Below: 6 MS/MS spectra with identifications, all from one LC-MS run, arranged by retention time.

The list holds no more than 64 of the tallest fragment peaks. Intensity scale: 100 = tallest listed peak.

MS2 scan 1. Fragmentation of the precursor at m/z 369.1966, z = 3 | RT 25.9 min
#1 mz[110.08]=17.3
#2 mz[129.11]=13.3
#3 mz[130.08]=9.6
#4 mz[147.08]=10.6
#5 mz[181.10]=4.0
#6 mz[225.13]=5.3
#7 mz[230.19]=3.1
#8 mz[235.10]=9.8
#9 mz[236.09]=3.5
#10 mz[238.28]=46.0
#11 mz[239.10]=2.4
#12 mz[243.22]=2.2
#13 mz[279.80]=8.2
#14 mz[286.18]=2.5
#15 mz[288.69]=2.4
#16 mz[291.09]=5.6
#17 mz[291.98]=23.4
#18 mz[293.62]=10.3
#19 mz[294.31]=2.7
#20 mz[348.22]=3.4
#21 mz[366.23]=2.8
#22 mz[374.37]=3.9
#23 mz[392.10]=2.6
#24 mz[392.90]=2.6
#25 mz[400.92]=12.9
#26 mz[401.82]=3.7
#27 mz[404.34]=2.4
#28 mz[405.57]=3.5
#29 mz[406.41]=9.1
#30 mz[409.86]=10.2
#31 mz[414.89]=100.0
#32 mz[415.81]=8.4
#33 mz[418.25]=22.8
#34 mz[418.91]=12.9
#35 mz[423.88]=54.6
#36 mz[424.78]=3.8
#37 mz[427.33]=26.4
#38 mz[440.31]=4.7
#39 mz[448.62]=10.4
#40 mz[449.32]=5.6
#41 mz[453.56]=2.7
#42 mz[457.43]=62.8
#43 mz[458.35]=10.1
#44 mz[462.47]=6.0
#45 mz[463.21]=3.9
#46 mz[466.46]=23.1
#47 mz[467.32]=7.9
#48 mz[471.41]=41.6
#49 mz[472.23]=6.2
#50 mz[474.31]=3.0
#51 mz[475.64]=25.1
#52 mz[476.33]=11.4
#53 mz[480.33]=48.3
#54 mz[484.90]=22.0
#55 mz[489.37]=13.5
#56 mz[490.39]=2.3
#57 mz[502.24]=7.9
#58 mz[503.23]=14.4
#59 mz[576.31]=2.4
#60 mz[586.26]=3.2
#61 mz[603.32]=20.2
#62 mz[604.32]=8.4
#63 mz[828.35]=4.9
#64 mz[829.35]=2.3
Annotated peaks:
147.08: y1
374.37: y3
502.24: y4
603.32: y5
427.33: y7^2
484.90: y8^2
366.23: b3
503.23: b4
423.88: b7^2
480.33: b8^2
129.11: y1-H2O
418.25: y7-H2O^2
235.10: b2-H2O
348.22: b3-H2O
828.35: b7-H2O
414.89: b7-H2O^2
471.41: b8-H2O^2
225.13: a2
110.08: H immonium
Top candidate: HDLHTQNIK (prob. 99%)
Modifications: none; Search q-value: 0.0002; Precursor neutral mass: 1104.568 Da; Residues the ladder does not order: none

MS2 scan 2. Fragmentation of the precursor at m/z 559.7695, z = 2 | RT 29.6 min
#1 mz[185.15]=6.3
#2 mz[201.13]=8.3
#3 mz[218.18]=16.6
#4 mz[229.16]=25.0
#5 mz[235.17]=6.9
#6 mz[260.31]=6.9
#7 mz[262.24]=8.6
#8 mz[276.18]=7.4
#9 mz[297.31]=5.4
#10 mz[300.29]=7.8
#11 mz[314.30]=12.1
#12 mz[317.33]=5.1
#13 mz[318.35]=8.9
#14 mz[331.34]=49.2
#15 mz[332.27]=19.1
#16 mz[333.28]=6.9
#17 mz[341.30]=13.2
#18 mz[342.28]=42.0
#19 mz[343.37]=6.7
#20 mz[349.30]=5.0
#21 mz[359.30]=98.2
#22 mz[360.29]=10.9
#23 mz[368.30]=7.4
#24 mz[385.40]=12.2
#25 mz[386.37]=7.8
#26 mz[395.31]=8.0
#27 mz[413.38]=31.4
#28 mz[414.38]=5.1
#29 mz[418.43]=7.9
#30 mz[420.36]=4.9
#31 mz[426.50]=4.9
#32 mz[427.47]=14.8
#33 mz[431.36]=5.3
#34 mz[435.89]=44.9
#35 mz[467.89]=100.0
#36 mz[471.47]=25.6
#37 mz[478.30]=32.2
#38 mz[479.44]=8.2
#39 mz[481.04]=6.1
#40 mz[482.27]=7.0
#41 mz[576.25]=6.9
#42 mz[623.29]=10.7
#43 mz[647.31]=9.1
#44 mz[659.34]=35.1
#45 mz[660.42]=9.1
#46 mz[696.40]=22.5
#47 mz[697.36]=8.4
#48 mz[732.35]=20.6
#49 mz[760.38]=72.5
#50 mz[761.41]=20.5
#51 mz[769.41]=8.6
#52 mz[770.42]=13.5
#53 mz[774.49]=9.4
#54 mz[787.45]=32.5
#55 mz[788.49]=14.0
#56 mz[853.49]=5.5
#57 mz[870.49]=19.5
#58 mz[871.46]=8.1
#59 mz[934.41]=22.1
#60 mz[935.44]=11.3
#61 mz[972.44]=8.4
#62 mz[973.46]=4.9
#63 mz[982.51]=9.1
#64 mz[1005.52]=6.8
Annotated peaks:
262.24: y2
359.30: y3
659.34: y5
787.45: y6
934.41: y7
467.89: y7^2
1005.52: y8
185.15: b2
623.29: b5
760.38: b6
972.44: b8
341.30: y3-H2O
769.41: y6-H2O
770.42: y6-NH3
385.40: y6-H2O^2
314.30: b3-H2O
360.29: y3+i
660.42: y5+i
761.41: b6+i
788.49: y6+i
935.44: y7+i
973.46: b8+i
Top candidate: LAM(+15.99)QYHPDK (prob. 99%)
Modifications: oxidation on M3; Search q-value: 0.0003; Precursor neutral mass: 1117.524 Da; Residues the ladder does not order: none

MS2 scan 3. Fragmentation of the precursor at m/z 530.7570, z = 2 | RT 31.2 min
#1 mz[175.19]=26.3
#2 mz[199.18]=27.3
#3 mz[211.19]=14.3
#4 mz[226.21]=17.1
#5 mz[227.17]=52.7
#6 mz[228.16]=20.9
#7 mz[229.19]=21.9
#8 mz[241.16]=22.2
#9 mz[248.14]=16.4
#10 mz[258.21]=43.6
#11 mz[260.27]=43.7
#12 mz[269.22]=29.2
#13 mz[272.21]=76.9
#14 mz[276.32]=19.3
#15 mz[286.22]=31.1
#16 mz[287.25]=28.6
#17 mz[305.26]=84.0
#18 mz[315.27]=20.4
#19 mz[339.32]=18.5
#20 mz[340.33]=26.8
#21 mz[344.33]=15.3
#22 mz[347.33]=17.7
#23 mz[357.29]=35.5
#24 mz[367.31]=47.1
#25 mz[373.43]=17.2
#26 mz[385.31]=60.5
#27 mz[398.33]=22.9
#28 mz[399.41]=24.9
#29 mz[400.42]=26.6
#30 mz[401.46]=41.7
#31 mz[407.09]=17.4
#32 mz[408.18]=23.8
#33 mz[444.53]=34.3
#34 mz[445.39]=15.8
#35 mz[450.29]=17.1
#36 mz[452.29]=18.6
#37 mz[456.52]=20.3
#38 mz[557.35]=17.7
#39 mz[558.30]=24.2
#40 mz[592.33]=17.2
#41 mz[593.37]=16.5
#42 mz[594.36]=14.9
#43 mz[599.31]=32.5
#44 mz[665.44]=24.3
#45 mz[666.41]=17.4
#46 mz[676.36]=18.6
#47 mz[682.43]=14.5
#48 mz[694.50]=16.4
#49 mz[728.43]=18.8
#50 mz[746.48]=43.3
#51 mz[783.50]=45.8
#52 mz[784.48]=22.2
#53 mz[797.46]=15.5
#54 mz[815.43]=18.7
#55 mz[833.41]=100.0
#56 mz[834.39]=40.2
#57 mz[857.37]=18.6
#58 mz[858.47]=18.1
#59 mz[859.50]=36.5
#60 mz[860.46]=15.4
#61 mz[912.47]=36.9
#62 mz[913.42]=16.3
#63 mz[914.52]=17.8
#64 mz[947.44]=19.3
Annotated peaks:
599.31: y5
746.48: y6
833.41: y7
947.44: y8
315.27: b3
728.43: b6
857.37: b7
914.52: b8
452.29: y4-H2O
815.43: y7-H2O
211.19: b2-NH3
834.39: y7+i
Top candidate: INSFEHEGK (prob. 99%)
Modifications: none; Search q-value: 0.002; Precursor neutral mass: 1059.499 Da; Residues the ladder does not order: E5-H6

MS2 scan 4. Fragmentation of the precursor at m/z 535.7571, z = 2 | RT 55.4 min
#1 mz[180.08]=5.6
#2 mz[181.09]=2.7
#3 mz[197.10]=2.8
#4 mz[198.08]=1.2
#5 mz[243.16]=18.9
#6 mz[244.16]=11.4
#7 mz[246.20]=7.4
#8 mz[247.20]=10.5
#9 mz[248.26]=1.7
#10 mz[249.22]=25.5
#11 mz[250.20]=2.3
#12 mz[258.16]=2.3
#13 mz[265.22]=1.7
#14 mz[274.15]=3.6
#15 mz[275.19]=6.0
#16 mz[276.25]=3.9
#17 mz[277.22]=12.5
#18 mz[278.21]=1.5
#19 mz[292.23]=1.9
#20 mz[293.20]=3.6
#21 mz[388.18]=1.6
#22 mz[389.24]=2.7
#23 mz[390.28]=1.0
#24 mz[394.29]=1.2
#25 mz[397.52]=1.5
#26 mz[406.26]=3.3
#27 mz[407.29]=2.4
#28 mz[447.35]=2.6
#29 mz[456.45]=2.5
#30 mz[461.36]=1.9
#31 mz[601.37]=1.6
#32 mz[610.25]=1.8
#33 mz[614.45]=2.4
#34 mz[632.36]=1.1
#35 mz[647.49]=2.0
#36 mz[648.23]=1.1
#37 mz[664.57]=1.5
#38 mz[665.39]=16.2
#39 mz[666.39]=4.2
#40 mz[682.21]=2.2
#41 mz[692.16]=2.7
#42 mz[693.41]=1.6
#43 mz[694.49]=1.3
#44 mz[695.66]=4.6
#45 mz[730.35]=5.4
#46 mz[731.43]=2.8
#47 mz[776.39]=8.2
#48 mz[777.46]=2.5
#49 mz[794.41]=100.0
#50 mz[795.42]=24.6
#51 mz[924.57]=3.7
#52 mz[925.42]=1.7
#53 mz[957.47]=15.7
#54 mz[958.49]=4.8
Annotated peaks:
276.25: y2
665.39: y5
794.41: y6
957.47: y7
277.22: b2
406.26: b3
682.21: b5
795.42: b6
924.57: b7
258.16: y2-H2O
647.49: y5-H2O
776.39: y6-H2O
249.22: a2
666.39: y5+i
925.42: b7+i
958.49: y7+i
Top candidate: LYEM(+15.99)EIEK (prob. 99%)
Modifications: oxidation on M4; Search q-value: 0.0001; Precursor neutral mass: 1069.500 Da; Residues the ladder does not order: M4-E5

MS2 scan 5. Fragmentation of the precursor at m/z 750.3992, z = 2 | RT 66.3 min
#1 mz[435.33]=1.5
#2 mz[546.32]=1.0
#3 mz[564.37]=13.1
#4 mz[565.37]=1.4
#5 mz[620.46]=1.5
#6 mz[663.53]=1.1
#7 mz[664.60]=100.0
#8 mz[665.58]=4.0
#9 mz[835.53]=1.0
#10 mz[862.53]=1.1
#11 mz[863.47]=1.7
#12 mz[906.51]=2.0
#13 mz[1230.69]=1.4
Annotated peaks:
564.37: y5
906.51: y9
664.60: y13^2
546.32: y5-H2O
565.37: y5+i
Top candidate: TAPPQVATAVAAQM(+15.99)K (prob. 90%)
Modifications: oxidation on M14; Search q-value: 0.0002; Precursor neutral mass: 1498.784 Da; Residues the ladder does not order: T1-A2, P3-V6, A7-V10, A11-K15

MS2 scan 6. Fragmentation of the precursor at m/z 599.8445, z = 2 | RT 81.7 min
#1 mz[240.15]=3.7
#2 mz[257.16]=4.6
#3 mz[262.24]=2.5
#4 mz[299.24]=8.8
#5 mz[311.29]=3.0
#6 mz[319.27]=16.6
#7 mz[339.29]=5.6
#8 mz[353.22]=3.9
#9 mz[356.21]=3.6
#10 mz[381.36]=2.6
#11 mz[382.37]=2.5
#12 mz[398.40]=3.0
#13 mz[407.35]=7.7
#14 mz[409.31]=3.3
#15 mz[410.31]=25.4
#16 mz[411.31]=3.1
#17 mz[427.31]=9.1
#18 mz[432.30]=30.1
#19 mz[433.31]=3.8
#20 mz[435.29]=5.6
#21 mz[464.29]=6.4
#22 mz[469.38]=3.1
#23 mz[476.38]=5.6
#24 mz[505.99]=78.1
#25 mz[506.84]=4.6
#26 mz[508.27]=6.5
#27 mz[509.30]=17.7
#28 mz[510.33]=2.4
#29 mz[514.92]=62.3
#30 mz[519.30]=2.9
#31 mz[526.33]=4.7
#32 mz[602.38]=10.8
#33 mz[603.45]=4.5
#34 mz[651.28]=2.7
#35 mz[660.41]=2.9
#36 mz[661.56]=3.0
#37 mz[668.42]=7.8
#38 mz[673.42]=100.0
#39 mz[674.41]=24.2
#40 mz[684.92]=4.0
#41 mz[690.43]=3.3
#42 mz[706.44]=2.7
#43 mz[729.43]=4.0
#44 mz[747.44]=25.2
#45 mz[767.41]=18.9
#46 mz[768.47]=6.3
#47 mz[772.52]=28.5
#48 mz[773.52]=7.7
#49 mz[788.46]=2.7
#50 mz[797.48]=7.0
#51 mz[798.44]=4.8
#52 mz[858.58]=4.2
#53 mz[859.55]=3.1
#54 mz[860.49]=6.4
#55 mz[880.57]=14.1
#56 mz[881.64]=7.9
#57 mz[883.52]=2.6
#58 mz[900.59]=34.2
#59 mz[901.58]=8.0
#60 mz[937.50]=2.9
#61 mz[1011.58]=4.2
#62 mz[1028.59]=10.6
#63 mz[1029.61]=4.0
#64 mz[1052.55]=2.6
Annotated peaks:
262.24: y2
319.27: y3
432.30: y4
602.38: y6
673.42: y7
772.52: y8
900.59: y9
1028.59: y10
514.92: y10^2
299.24: b3
427.31: b4
526.33: b5
668.42: b7
767.41: b8
880.57: b9
937.50: b10
1052.55: b11
883.52: y9-NH3
1011.58: y10-NH3
505.99: y10-H2O^2
409.31: b4-H2O
410.31: b4-NH3
508.27: b5-H2O
509.30: b5-NH3
411.31: b4-NH3+i
433.31: y4+i
510.33: b5-NH3+i
603.45: y6+i
674.41: y7+i
768.47: b8+i
773.52: y8+i
881.64: b9+i
901.58: y9+i
1029.61: y10+i
Top candidate: AVQQVAAVLGDK (prob. 99%)
Modifications: none; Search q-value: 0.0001; Precursor neutral mass: 1197.674 Da; Residues the ladder does not order: A1-V2

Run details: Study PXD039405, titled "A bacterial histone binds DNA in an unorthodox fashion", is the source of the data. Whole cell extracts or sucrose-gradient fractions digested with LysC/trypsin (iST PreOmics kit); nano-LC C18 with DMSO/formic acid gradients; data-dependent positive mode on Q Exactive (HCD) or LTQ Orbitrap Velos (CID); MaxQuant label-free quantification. Conditions of this sample: organism: Bdellovibrio bacteriovorus; material: cells; extract: sucrose gradient top fraction (soluble cytosolic proteins); method: LTQ Orbitrap Velos, CID, 120 min stepped gradient. The protein sample was treated with trypsin for digestion. Frag. method: CID. Fragment tolerance: 0.5 m/z.